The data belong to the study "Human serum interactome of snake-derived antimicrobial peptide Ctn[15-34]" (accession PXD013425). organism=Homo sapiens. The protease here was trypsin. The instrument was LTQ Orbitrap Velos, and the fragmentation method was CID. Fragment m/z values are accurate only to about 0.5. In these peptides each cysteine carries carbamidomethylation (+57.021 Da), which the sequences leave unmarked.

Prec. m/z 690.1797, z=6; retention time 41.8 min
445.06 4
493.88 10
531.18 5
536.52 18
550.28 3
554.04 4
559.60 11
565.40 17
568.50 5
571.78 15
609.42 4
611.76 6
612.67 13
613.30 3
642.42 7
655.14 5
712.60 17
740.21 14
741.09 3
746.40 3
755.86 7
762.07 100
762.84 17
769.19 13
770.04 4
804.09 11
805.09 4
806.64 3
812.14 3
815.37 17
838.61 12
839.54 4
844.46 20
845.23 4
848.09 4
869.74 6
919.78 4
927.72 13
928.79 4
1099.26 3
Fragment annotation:
  712.60 y12^2
  769.19 y13^2 +L
  762.07 y20^3
  815.37 y21^3 +C
  844.46 y22^3 +S
  568.50 b10^2
  804.09 b14^2
  927.72 b16^2 +SC
  740.21 y6 or b13^2
ID: KGHVLFRPTVSQQQSCPTCSTSLLN[Deamidated]GHFKVTYDVSR
P(correct): 65%
Lower-ranked matches: none of these, 35%